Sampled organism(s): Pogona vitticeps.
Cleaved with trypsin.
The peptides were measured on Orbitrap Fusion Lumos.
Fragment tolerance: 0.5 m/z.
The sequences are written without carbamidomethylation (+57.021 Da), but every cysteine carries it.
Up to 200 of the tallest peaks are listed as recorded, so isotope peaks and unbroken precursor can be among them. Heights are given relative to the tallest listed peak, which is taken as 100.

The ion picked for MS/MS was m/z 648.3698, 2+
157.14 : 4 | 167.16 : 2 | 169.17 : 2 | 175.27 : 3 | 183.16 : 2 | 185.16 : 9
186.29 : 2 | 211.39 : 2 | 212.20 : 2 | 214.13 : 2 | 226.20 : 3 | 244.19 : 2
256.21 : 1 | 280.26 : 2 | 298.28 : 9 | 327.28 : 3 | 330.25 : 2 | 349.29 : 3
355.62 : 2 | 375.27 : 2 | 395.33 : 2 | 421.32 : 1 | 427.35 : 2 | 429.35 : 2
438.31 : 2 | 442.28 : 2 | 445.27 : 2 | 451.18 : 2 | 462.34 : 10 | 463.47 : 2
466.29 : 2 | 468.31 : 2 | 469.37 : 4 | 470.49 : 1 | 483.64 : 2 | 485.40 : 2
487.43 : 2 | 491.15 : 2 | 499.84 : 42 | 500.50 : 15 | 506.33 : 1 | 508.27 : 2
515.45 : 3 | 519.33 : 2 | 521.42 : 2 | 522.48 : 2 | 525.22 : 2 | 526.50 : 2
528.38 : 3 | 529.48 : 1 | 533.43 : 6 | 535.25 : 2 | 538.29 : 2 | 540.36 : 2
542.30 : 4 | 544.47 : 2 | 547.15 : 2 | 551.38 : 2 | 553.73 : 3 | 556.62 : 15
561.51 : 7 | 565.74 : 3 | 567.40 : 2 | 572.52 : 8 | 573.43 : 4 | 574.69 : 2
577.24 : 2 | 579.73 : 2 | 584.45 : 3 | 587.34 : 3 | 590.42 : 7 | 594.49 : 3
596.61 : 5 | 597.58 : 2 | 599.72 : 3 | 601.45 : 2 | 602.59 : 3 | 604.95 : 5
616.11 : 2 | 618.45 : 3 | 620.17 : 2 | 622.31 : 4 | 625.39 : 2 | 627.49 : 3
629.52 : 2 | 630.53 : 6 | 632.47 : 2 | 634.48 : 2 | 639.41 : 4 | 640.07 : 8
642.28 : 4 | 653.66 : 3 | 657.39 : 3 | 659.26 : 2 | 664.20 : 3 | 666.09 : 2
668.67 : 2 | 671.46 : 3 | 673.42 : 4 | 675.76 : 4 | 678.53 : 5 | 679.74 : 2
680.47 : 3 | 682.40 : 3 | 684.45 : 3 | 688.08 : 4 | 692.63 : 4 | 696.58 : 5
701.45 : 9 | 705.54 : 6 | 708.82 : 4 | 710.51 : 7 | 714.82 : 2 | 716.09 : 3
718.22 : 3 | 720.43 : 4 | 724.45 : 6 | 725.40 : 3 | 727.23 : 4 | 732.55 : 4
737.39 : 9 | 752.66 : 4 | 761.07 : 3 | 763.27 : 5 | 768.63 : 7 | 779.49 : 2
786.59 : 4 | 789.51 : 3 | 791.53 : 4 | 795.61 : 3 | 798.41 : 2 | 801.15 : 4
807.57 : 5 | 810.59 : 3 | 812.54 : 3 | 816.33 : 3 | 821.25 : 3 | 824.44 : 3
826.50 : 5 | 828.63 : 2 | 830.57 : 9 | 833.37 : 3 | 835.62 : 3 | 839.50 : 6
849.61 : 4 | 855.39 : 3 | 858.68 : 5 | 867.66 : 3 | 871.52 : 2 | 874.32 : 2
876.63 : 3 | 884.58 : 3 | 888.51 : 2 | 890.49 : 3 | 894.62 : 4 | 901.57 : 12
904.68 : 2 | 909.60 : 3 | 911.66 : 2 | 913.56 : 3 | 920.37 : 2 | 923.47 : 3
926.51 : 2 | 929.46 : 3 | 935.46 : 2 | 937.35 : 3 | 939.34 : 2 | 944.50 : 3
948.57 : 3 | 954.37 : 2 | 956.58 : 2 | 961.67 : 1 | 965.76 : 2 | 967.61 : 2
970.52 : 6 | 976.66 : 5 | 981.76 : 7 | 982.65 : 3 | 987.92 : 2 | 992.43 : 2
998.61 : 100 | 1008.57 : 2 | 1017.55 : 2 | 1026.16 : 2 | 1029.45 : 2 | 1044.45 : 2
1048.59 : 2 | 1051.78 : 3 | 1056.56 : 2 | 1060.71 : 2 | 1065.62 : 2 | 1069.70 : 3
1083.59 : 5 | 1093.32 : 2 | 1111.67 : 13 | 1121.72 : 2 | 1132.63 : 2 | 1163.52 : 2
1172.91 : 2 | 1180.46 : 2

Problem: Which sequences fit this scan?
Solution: SPLPAEEGLKVR, probability 99%

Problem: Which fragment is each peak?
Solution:
998.61 y9
499.84 y9++
556.62 y10++
1111.67 y10
901.57 y8
830.57 y7
185.16 b2
701.45 y6
298.28 b3
572.52 y5
724.45 b7
894.62 b9
812.54 y7-H2O
884.58 y8-NH3
725.40 b7 13C
515.45 y4
175.27 y1
1121.72 b11
167.16 b2-H2O
280.26 b3-H2O

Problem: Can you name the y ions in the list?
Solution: y1, y4, y5, y6, y7, y8, y9 and y10.